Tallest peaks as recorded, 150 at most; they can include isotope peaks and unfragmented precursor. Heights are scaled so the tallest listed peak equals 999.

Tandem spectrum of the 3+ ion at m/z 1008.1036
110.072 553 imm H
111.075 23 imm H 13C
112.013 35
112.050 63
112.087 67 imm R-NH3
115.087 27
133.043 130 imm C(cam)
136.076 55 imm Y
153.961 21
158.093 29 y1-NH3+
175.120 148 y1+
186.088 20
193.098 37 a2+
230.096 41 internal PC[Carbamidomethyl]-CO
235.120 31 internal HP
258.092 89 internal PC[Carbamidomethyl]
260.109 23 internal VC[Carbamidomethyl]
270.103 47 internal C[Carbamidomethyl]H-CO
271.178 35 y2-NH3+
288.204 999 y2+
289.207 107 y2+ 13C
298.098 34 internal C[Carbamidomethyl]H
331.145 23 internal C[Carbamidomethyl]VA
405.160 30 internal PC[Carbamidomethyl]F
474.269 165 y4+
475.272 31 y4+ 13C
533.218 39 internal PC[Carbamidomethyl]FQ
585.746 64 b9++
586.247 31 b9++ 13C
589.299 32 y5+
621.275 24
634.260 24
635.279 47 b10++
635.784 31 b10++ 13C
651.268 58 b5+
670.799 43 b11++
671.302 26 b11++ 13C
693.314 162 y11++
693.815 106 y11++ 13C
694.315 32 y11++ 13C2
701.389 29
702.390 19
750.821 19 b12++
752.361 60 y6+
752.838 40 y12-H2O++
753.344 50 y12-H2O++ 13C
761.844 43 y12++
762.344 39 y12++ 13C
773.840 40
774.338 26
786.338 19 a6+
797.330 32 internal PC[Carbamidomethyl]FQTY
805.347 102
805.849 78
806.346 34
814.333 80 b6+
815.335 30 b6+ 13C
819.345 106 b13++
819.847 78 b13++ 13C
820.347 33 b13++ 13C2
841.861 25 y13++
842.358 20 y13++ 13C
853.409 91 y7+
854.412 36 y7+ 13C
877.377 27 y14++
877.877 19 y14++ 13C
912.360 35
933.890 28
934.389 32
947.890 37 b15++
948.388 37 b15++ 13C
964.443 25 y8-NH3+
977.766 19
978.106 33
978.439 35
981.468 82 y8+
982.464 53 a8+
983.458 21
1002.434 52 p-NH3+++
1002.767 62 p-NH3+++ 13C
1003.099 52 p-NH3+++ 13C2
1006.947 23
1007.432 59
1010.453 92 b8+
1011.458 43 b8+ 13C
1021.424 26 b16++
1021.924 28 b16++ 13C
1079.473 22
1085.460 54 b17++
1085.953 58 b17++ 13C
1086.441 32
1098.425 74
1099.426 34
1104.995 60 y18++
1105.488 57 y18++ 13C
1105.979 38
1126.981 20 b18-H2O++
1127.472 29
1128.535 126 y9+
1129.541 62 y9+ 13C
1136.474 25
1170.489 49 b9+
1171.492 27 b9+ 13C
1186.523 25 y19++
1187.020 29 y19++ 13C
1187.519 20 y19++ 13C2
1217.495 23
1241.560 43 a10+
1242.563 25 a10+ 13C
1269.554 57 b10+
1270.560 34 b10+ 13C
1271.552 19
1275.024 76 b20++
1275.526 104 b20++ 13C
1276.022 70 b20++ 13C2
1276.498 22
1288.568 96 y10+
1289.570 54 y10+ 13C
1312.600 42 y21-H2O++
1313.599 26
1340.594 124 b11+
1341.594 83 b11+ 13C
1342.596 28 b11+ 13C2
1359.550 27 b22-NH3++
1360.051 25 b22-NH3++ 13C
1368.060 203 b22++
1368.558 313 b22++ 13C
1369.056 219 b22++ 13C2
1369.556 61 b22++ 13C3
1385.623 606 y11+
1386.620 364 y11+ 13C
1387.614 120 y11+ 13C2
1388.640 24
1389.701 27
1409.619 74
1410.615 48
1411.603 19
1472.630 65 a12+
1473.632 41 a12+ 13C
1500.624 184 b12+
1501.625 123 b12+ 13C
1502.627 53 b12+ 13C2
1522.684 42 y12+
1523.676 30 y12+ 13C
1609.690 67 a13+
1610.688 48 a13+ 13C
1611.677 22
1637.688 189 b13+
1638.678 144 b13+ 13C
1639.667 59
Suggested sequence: GYC[Carbamidomethyl]NRYPVC[Carbamidomethyl]VAC[Carbamidomethyl]HPC[Carbamidomethyl]FQTYDADLR
Confidence: 99%
Competing matches: nothing close
PTMs: carbamidomethylation on C3, carbamidomethylation on C9, carbamidomethylation on C12 and carbamidomethylation on C15
Elemental formula: C129H188N38O39S4
Error: +3.7 ppm
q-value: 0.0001
Order not fixed by the main ion series: G1-R5, P7-V8, A21-D22

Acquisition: Sample organism: Homo sapiens. Experimental condition: material: integrin adhesion complexes from keratinocytes; time: 72 h culture; extract: DTBP-crosslinked integrin adhesion complex isolation, in-gel trypsin digestion. For digestion, trypsin was used. Run on Q Exactive HF.